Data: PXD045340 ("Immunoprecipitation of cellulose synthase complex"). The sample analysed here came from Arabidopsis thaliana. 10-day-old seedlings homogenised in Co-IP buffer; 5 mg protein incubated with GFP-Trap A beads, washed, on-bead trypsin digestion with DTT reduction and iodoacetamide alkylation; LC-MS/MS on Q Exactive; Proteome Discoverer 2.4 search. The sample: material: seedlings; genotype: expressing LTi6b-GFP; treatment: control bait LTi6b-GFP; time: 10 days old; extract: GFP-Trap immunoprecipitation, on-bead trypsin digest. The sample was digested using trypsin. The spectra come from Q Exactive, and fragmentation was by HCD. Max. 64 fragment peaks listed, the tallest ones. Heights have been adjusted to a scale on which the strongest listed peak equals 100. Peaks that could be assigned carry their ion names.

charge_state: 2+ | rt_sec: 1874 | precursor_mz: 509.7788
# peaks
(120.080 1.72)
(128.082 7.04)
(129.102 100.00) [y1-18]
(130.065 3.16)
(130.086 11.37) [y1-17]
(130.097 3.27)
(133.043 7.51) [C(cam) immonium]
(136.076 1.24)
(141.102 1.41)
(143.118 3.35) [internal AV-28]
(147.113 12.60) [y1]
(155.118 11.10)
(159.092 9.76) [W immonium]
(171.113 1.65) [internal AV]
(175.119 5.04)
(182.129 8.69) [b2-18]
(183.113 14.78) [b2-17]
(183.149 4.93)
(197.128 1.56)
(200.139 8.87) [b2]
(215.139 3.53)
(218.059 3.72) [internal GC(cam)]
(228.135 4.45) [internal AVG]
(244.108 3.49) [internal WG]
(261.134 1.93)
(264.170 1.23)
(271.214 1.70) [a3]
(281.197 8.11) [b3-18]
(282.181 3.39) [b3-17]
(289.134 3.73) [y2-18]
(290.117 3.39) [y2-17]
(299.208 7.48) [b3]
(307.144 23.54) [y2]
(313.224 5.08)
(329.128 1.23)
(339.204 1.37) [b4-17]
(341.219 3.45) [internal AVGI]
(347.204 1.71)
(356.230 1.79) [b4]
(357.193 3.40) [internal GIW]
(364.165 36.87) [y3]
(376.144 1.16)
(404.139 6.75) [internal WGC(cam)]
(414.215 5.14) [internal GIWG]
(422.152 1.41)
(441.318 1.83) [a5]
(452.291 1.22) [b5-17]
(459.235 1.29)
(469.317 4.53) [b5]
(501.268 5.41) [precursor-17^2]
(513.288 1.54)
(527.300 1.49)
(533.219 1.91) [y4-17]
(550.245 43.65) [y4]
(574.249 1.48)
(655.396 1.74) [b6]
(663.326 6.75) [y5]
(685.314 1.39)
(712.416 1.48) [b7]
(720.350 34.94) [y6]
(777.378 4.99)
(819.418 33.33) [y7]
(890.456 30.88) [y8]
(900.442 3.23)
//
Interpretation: KAVGIWGC(cam)K (0.99)
Modifications: carbamidomethylation on C8 | Molecular formula: C46H75N13O11S | Bond coverage: 8 of 8 | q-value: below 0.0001 | Observed mass: 1017.543 Da